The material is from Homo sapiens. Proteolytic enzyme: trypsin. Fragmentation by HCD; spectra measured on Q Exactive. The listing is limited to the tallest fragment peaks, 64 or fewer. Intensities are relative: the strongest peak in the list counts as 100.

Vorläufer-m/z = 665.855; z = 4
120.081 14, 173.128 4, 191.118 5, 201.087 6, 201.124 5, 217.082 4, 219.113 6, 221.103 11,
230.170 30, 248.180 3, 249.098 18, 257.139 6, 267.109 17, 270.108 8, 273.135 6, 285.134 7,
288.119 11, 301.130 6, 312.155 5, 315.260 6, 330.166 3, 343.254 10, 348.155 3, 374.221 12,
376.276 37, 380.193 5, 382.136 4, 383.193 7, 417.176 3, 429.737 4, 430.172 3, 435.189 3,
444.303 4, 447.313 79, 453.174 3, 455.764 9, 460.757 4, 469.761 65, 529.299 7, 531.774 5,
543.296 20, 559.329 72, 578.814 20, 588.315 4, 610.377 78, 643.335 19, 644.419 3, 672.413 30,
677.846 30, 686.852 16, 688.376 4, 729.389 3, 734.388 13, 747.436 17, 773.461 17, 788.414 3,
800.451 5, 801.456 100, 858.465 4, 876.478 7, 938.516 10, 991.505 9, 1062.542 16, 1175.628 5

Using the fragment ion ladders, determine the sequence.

A neutral mass of 2659.391 Da follows from the precursor at m/z 665.855 with charge 4+.

y ladder as read from the C-terminus, with water plus a proton (19.018) as the base:
y1 376.276: +357.258 = K(+229.16)
y2 447.313: +71.037 = A
y3 610.377: +163.064 = Y
y4 747.436: +137.059 = H
y5 876.478: +129.042 = E
y6 991.505: +115.027 = D
y7 1062.542: +71.037 = A
y8 1175.628: +113.086 = L/I
Between the last y ion and the whole peptide (MH+): 1484.77 = a gap, left open

Reading from the N-terminal end, the b series starts at a proton (1.007):
b1 343.254: +342.247 = L/I with the terminal +229.16
b2 444.303: +101.049 = T
b3 559.329: +115.026 = D
b4 672.413: +113.084 = L/I
b5 801.456: +129.043 = E
b6 938.516: +137.060 = H

Joining the ladders at b 938.516 and y 1175.628: 547.26 = a gap, left open

Partial sequence: [TMT6plex]-LTDLEH{547.26}LADEHYAK[TMT6plex]. Any L could be I.

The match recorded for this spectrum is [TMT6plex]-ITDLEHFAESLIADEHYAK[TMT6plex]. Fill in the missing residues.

FAESL accounts for the 547.26 gap (calc. 547.264).
Its calculated mass is 2659.390 Da, and the precursor gives 2659.391.

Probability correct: 99%
Peak identities:
120.081 F immonium
173.128 SL-CO internal
191.118 FA-CO internal
201.087 AE internal
201.124 SL internal
217.082 TD internal
219.113 FA internal
230.170 whole tag
249.098 EH-H2O internal
257.139 HF-CO internal
267.109 EH internal
270.108 AES-H2O internal
273.135 HY-CO internal
285.134 HF internal
288.119 AES internal
301.130 HY internal
312.155 TDL-H2O internal
315.260 a1
330.166 TDL internal
343.254 b1
348.155 FAE internal
374.221 y4^2
376.276 y1
380.193 LEH internal
382.136 DEH internal
429.737 y5-H2O^2
430.172 EHY internal
435.189 FAES internal
444.303 b2
447.313 y2
453.174 ADEH internal
460.757 b6-H2O^2
469.761 b6^2
531.774 y7^2
543.296 b7^2
559.329 b3
578.814 b8^2
588.315 y8^2
610.377 y3
643.335 b9^2
644.419 a4
672.413 b4
677.846 b10-H2O^2
686.852 b10^2
688.376 y10^2
734.388 b11-H2O^2
747.436 y4
773.461 a5
788.414 y12^2
801.456 b5
858.465 y5-H2O
876.478 y5
938.516 b6
991.505 y6
1062.542 y7
1175.628 y8